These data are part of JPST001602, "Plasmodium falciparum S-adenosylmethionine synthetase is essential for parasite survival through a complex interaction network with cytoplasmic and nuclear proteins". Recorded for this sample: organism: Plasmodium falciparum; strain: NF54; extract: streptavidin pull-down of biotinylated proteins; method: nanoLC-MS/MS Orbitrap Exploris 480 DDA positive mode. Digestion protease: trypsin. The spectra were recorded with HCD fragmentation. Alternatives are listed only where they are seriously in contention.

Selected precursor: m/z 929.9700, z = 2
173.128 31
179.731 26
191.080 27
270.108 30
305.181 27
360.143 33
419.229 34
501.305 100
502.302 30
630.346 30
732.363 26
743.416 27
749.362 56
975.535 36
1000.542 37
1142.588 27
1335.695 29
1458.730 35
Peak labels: y3 305.181, y5 501.305, y6 630.346, y7 743.416, y9 1000.542, y13 1458.730, b3-H2O 270.108
Peptide matches: {"EASITEEVEQIEPVTGK": "high, 90%"}
Monoisotopic mass: 1857.9208 Da
Explained intensity: 45%
Cleavages seen: 6 of 16
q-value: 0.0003
Observed mass: 1857.925 Da
Order taken from the database: E1-I4, T5-V8, E9-Q10, P13-V14, T15-K17